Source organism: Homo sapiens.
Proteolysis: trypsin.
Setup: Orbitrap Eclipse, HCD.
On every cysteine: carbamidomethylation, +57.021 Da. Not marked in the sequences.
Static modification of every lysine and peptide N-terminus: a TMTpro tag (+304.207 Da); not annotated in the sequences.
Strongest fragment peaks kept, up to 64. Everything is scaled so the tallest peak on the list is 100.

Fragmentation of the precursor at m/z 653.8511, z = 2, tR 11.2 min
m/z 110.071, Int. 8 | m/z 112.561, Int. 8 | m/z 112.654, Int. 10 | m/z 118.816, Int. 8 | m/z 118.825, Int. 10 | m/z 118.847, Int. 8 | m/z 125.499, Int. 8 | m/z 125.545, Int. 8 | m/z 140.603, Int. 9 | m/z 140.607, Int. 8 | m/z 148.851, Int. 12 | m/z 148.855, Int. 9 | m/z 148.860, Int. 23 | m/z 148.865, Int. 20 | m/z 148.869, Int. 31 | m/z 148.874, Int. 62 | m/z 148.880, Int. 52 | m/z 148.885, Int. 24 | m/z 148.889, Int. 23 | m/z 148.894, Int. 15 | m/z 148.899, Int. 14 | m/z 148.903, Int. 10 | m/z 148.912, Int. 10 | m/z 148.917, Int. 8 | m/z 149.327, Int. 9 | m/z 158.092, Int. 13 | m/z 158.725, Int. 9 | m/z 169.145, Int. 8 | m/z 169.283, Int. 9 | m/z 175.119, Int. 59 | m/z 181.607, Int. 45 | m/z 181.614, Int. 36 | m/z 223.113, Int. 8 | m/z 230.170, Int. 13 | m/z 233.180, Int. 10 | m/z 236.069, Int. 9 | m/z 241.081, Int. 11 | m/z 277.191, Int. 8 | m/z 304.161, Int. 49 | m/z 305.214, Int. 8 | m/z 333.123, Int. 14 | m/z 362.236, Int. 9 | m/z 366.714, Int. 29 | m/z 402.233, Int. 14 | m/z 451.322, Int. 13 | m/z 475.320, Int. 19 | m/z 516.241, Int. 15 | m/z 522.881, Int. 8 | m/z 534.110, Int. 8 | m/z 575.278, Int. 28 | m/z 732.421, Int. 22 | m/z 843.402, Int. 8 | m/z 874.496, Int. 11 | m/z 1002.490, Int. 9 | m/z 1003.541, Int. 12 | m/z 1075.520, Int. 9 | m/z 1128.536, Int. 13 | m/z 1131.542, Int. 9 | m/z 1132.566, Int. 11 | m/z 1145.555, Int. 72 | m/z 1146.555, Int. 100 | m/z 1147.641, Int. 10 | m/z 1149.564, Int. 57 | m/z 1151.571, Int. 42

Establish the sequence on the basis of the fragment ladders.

Precursor: m/z 653.8511; charge: 2+; neutral mass: 1305.688 Da.

Start at 19.018 (water plus a proton) and follow the y series from the C-terminus:
y1 175.119: +156.101 = R
y2 304.161: +129.042 = E
y ion 575.278: +271.117 = tentatively D + R, order unknown
Going from the last y ion to the whole peptide (MH+): 731.42 = an open gap

b series (read from the N-terminus; start 1.007, a proton):
b1 362.236: +361.229 = G with the terminal +304.21
b2 475.320: +113.084 = L/I
b4 732.421: +257.101 = tentatively A + W, or C(+57.02) + P, or E + Q, order unknown
b6 874.496: +142.075 = a mass that would fit A + A
b7 1003.541: +129.045 = E
Last b ion to MH+ minus water: 285.14 = tentatively E + R, or V + W, order unknown

Putting the steps together: GL(257.101 Da)(142.075 Da)EER. This is not a full sequence. Any L could be I.

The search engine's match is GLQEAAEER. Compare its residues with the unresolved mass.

QE accounts for the 257.101 gap (calc. 257.101).
AA accounts for the 142.075 gap (calc. 142.074).
Its calculated mass is 1305.685 Da, and the precursor gives 1305.688.

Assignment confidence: confident, 99%
Fragment matches:
158.092: y1-NH3
175.119: y1
304.161: y2
305.214: cleaved tag
362.236: b1
475.320: b2
575.278: y5
732.421: b4
874.496: b6
1003.541: b7